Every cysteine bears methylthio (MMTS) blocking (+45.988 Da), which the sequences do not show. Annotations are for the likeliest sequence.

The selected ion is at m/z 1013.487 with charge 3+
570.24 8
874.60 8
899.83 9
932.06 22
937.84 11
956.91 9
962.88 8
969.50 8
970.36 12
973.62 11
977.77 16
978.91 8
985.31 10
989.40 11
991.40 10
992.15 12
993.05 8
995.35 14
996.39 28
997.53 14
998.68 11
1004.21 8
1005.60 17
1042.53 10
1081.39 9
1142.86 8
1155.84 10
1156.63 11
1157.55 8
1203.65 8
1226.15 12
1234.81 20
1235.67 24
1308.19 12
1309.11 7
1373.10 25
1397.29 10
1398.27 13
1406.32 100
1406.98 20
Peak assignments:
| m/z | ion |
|---|---|
| 1406.32 | y(25) 2+ |
| 1373.10 | b(25) 2+ |
| 1308.19 | y(23) 2+ |
| 1226.15 | b(23)-H2O 2+ |
| 1397.29 | y(25)-H2O 2+ |
| 1042.53 | y(9) |
| 956.91 | y(17) 2+ |
| 570.24 | y(4) |
Peptide call: NIPVLDPLYTAADTAYYN[Deamidated]SNDGVFEFK
Confidence: 35%
Not ruled out: NIPVLDPLYTAADTAYYNSNDGVFEFK picked at isotope +1 - 10%
A deamidated peptide is hard to tell from a heavier isotope of the unmodified one.
Observed mass: 3037.439 Da

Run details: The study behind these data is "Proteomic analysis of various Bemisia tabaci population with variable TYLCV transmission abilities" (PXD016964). organism=Bemisia tabaci. Sample conditions: material: whole adult insects; medium: cotton seedlings. The peptides come from proteins digested with trypsin. Data acquired on LTQ Orbitrap Velos. Low-resolution MS/MS; allow 0.5 m/z on fragment masses.